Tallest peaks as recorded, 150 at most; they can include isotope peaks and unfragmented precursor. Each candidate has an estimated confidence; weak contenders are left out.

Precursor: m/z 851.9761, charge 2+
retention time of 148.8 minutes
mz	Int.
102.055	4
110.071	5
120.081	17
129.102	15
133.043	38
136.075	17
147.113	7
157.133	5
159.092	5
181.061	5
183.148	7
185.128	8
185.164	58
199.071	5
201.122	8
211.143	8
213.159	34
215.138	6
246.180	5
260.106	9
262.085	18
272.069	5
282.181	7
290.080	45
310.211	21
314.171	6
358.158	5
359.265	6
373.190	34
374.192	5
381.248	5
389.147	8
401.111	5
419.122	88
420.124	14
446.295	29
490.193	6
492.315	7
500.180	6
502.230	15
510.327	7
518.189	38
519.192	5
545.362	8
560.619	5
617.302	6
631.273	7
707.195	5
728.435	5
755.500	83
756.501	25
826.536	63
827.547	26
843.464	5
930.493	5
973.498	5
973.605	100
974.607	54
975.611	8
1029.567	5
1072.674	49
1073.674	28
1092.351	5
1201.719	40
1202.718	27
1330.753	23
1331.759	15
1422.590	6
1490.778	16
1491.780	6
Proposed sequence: IVC[Carbamidomethyl]EEVFAPIVSLVK, 0.99
Theoretical neutral mass: 1701.9375 Da | Precursor error: +0.1 ppm | Share of listed intensity explained: 90% | Backbone bonds with an ion: 12 of 14 | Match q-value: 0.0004 | Observed mass: 1701.938 Da
Marked peaks: 973.605 (y9) | 419.122 (internal C[Carbamidomethyl]EE) | 755.500 (y7) | 826.536 (y8) | 185.164 (a2) | 974.607 (y9+i) | 1072.674 (y10) | 290.080 (internal C[Carbamidomethyl]E) | 1201.719 (y11) | 133.043 (Imm-C(cam)) | 518.189 (internal VC[Carbamidomethyl]EE) | 373.190 (b3) | 213.159 (b2) | 446.295 (y4) | 1073.674 (y10+i) | 1202.718 (y11+i) | 827.547 (y8+i) | 756.501 (y7+i) | 1330.753 (y12) | 310.211 (internal PIV) | 262.085 (internal C[Carbamidomethyl]E-CO) | 120.081 (Imm-F) | 1490.778 (y13) | 129.102 (y1-H2O) | 1331.759 (y12+i) | 502.230 (b4) | 420.124 (internal C[Carbamidomethyl]EE+i) | 260.106 (internal VC[Carbamidomethyl]) | 545.362 (y5) | 389.147 (internal VC[Carbamidomethyl]E) | 975.611 (y9+2i) | 211.143 (internal PI) | 201.122 (internal SL) | 510.327 (internal PIVSL) | 631.273 (b5) | 147.113 (y1) | 282.181 (internal API) | 183.148 (internal PI-CO) | 1491.780 (y13+i) | 359.265 (y3) | 519.192 (internal VC[Carbamidomethyl]EE+i) | 843.464 (parent-NH3²⁺) | 358.158 (internal EEV) | 401.111 (internal C[Carbamidomethyl]EE-H2O) | 246.180 (y2) | 381.248 (internal APIV) | 374.192 (b3+i) | 272.069 (internal C[Carbamidomethyl]E-H2O) | 102.055 (Imm-E)

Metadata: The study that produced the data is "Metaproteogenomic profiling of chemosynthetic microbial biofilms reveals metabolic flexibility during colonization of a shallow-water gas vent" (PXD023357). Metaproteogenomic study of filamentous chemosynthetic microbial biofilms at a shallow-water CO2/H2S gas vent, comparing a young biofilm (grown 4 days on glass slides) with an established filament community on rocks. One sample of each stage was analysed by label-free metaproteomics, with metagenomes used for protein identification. The sample: organism: microbial mat metagenome (Epsilon- and Gammaproteobacteria); material: filamentous microbial biofilm; setting: shallow-water marine gas vent, about 3 m depth; extract: total protein, Laemmli buffer and urea, in-gel trypsin digest; method: label-free nanoLC-MS/MS, C18, Q Exactive HF, data-dependent acquisition. The protease here was trypsin.